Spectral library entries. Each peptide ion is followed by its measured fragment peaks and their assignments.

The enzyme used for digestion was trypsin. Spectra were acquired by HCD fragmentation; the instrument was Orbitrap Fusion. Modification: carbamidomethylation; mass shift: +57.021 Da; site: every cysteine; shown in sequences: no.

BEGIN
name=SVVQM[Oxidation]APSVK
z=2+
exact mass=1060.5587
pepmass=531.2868
110.071	27
120.081	13
126.091	25
129.102	59 y(1)-H2O
130.086	17 y(1)-NH3
136.076	51
147.112	35 y(1)
159.113	100 a(2)
173.128	13
173.465	13
175.119	17
187.107	66 b(2)
187.144	22
199.180	29
201.123	30
204.134	17
207.112	24
215.139	14
221.084	18
228.134	16
235.107	10
239.095	9
251.102	40
265.118	9
275.171	15
279.097	9
388.702	10 y(7)²⁺
419.742	52
430.266	30 y(4)
438.236	16 y(8)²⁺
501.303	16 y(5)
648.338	33 y(6)
732.388	10
759.368	15 y(7)-NH3
776.396	26 y(7)
785.366	17
811.465	13 y(8)-CH4SO
838.477	34
875.463	38 y(8)
933.426	9
END
Confidence: secure

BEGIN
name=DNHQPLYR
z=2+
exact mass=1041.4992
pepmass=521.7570
110.071	27 immonium H
129.102	14
136.076	9 immonium Y
147.112	6
149.045	15
167.055	5
173.461	6
175.119	16 y(1)
266.124	12 int HQ
276.101	8
281.051	19
283.049	5
299.061	30
301.059	7
338.182	5 y(2)
344.976	7
349.125	10 b(3)-H2O
350.109	9 b(3)-NH3
367.136	22 b(3)
371.149	7
384.162	10
389.702	5
407.221	28 y(6)²⁺
415.036	9
417.035	5
464.242	7 y(7)²⁺
478.167	7 b(4)-NH3
495.194	11 b(4)
504.238	8
513.243	18 parent-NH3²⁺
515.251	8
523.763	15
548.318	100 y(4)
658.365	5
659.351	9 y(5)-NH3
661.361	5
676.376	39 y(5)
710.337	5
813.433	8 y(6)
855.419	5
END
Confidence: secure